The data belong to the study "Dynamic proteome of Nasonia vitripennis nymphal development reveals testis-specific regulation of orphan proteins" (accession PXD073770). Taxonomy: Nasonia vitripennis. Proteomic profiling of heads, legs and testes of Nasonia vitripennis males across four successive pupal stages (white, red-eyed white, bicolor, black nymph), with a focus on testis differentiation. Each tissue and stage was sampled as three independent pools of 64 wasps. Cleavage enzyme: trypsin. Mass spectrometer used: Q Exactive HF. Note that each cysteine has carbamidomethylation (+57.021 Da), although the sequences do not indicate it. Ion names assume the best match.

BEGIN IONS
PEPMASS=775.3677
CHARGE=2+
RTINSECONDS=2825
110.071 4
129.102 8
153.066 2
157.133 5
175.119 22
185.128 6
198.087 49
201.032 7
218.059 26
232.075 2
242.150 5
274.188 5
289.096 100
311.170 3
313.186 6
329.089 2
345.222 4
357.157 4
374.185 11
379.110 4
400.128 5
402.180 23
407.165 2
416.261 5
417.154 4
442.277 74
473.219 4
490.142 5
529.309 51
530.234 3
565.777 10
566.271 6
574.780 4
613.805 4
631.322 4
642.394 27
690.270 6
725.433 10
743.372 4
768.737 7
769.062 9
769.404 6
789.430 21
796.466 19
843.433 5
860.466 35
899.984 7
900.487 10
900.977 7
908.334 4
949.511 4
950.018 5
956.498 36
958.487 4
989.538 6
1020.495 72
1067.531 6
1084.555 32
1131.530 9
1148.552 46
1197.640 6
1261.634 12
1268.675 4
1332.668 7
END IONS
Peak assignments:
175.119 → y1
274.188 → y2
345.222 → y3
442.277 → y4
529.309 → y5
642.394 → y6
789.430 → y7
860.466 → y8
1020.495 → y9
1148.552 → y10
574.780 → y10^2+
1261.634 → y11
631.322 → y11^2+
1332.668 → y12
218.059 → b2
289.096 → b3
402.180 → b4
530.234 → b5
690.270 → b6
908.334 → b8
725.433 → y7-CH4SO
796.466 → y8-CH4SO
843.433 → y8-NH3
956.498 → y9-CH4SO
1084.555 → y10-CH4SO
1131.530 → y10-NH3
565.777 → y10-H2O^2+
566.271 → y10-NH3^2+
1197.640 → y11-CH4SO
1268.675 → y12-CH4SO
374.185 → a4
743.372 → prec-CH4SO^2+
157.133 → internal AL-CO
185.128 → internal AL
232.075 → internal CA
242.150 → internal LQ
313.186 → internal ALQ
379.110 → internal CAM(ox)
473.219 → internal CALQ
Potential peptides:
* GCALQCAM(ox)LSPAVR | very high, 99%
Formula: C62H108N20O20S3; Precursor error: -0.2 ppm; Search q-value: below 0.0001; Stretches of unproven order: G1-C2